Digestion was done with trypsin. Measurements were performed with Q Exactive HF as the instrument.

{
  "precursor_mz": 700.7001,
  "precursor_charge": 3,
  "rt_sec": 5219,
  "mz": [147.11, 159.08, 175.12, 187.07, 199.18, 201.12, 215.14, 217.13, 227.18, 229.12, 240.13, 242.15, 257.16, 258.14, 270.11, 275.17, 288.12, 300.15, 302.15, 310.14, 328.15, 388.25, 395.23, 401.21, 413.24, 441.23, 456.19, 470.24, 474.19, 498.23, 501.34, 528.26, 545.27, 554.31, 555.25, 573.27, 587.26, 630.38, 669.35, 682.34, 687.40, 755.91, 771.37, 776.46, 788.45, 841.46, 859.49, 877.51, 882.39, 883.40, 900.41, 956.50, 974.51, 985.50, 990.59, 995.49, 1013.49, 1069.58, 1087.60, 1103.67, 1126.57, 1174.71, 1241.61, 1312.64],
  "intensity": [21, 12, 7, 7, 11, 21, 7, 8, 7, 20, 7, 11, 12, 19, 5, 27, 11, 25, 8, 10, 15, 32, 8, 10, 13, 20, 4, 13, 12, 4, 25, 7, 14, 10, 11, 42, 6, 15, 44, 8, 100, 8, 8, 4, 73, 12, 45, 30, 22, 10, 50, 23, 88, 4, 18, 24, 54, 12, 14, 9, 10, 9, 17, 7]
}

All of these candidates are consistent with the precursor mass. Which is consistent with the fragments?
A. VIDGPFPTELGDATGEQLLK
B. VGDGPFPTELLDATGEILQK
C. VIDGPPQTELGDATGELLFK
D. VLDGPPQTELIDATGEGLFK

Selected: B, VGDGPFPTELLDATGEILQK. The matched b and y ions number 10 for A, 17 for B, 1 for C and 1 for D.

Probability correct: 0.99
Assigned peaks:
147.11 y1
275.17 y2
388.25 y3
501.34 y4
630.38 y5
687.40 y6
788.45 y7
859.49 y8
974.51 y9
1087.60 y10
573.27 b6
771.37 b8
900.41 b9
1013.49 b10
1126.57 b11
1241.61 b12
1312.64 b13
257.16 y2-H2O
258.14 y2-NH3
956.50 y9-H2O
1069.58 y10-H2O
755.91 y14-NH3^2
555.25 b6-H2O
995.49 b10-H2O
545.27 a6
985.50 a10
159.08 int TG
187.07 int DA
199.18 int LL-CO
201.12 int LD-CO
227.18 int LL
229.12 int LD
242.15 int LQ
270.11 int DGP
288.12 int DAT
300.15 int LDA
302.15 int GPF
310.14 int PTE-H2O
328.15 int PTE
413.24 int LLDA
441.23 int PTEL
669.35 int PTELLD